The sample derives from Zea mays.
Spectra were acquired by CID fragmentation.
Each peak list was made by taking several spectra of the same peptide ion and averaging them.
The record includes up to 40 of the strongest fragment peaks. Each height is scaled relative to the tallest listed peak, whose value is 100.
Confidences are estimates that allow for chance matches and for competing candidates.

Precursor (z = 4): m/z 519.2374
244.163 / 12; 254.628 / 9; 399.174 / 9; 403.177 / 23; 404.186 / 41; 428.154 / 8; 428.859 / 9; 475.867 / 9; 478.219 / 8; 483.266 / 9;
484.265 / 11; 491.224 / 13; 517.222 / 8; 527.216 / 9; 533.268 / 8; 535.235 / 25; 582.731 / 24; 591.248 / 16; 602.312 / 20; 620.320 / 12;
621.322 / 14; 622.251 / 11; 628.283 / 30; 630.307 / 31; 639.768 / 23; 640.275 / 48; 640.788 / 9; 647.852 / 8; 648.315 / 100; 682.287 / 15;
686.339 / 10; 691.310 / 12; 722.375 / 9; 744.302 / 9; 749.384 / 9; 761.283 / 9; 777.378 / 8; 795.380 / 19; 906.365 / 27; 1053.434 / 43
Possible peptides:
1. HPWGGLFPQ(deam)FYDHSC(cam)PK 99%
PTMs: deamidation on Q9 and carbamidomethylation on C15
Monoisotopic mass: 2072.9203 Da
Intensity explained: 66%
Labelled peaks:
y2	244.16
b3-H2O	403.18
y3	404.19
b4	478.22
y4	491.22
b5-H2O	517.22
y8++	527.22
b5	535.24
y9-H2O++	582.73
a6	620.32
y5	628.28
b6-H2O	630.31
y10++	640.28
b6	648.32
b7-H2O	777.38
b7	795.38
y7	906.37
y8	1053.43